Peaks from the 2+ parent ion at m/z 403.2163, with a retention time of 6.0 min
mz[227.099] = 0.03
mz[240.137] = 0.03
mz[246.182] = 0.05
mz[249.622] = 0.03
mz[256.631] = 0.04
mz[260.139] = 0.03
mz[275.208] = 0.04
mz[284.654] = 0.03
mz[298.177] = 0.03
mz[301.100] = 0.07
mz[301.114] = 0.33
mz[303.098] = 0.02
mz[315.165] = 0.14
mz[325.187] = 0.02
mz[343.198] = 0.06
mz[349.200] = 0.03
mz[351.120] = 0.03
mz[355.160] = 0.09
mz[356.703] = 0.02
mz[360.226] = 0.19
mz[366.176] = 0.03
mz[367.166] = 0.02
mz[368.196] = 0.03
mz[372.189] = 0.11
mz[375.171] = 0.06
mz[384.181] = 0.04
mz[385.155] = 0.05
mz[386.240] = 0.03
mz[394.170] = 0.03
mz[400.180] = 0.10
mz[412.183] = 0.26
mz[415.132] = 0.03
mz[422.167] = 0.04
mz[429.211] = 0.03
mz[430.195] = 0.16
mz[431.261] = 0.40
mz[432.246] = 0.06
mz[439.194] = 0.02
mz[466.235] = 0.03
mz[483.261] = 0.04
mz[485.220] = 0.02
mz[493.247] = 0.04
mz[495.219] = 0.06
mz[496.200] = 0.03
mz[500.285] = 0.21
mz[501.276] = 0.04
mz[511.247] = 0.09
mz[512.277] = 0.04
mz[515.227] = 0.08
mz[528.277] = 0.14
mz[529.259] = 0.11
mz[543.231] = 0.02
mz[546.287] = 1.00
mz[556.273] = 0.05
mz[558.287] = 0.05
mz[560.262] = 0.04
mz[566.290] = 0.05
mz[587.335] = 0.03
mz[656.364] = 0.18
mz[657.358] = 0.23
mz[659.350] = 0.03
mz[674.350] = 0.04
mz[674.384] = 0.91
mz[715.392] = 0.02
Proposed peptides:
1. MKDANVK, 0.99
Mods: none
Formula: C33H60N10O11S
Error: +2.1 ppm
Intensity explained: 62%
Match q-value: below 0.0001
Taxon: Caulobacter vibrioides
Measured neutral mass: 804.418 Da
Peak labels: 246.18 = y2 +VK | 360.23 = y3 +N | 431.26 = y4 +A | 546.29 = y5 +D | 674.38 = y6 +K | 260.14 = b2 +MK | 375.17 = b3 +D | 343.20 = y3-NH3 | 528.28 = y5-H2O | 529.26 = y5-NH3 | 656.36 = y6-H2O | 657.36 = y6-NH3 | 543.23 = b5-NH3 | 301.11 = internal DAN | 315.17 = internal KDA | 400.18 = internal DANV | 429.21 = internal KDAN

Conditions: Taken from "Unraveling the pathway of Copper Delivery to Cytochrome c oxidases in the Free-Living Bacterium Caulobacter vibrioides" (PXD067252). Sample from Caulobacter vibrioides NA1000. Sample details: strain: NA1000; material: whole cells. Enzyme: trypsin. Measured on timsTOF Pro.